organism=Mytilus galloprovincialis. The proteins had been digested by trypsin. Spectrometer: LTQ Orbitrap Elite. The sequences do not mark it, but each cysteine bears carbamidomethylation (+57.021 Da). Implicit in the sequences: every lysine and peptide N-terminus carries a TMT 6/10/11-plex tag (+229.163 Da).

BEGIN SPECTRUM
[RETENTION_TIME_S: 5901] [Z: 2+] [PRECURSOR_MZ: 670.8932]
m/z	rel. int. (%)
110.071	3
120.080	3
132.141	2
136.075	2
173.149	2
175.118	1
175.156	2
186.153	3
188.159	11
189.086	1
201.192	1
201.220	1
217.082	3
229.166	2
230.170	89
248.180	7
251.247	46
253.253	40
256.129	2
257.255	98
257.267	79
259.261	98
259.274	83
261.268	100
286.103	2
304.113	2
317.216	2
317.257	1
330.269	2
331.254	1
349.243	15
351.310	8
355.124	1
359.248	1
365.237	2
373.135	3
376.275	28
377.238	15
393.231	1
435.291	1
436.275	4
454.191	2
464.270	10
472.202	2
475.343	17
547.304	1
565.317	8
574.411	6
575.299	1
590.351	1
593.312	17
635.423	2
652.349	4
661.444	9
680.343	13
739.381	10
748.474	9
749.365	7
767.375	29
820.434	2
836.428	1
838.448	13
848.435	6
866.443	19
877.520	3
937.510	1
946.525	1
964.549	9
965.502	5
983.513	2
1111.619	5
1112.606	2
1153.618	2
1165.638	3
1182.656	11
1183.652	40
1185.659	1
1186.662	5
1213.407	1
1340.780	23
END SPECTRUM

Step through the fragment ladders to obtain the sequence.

For the precursor at m/z 670.8932 in charge state 2+, the neutral mass is 1339.772 Da.

For the y series, read from the C-terminus and start from water plus a proton (19.018):
y1 376.275: +357.257 = K(+229.16)
y2 475.343: +99.068 = V
y3 574.411: +99.068 = V
y4 661.444: +87.033 = S
y5 748.474: +87.030 = S
y6 877.520: +129.046 = E
y7 964.549: +87.029 = S
Mass difference, last y ion to MH+: 376.23 = F with the terminal +229.16

b ions read from the N-terminal end; the starting point is a proton (1.007):
b1 377.238: +376.231 = F with the terminal +229.16
b2 464.270: +87.032 = S
b3 593.312: +129.042 = E
b4 680.343: +87.031 = S
b5 767.375: +87.032 = S
b6 866.443: +99.068 = V
Delta mass, final b ion to full peptide (MH+ minus water): 456.33 = possibly K(+229.16) + V

The spectrum matches FSESSVVK, whose calculated mass is 1339.775 Da.

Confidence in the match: 99%
Fragment assignments: 230.17 [cleaved tag] | 767.38 [b(5)] | 376.28 [y(1)] | 1340.78 [parent] | 866.44 [b(6)] | 475.34 [y(2)] | 593.31 [b(3)] | 349.24 [a(1)] | 377.24 [b(1)] | 680.34 [b(4)] | 838.45 [a(6)] | 739.38 [a(5)] | 464.27 [b(2)] | 964.55 [y(7)] | 748.47 [y(5)] | 661.44 [y(4)] | 565.32 [a(3)] | 749.37 [b(5)-H2O] | 848.44 [b(6)-H2O] | 574.41 [y(3)] | 436.28 [a(2)] | 652.35 [a(4)] | 120.08 [Imm-F] | 877.52 [y(6)] | 304.11 [internal SES] | 286.10 [internal SES-H2O] | 575.30 [b(3)-H2O] | 359.25 [y(1)-NH3]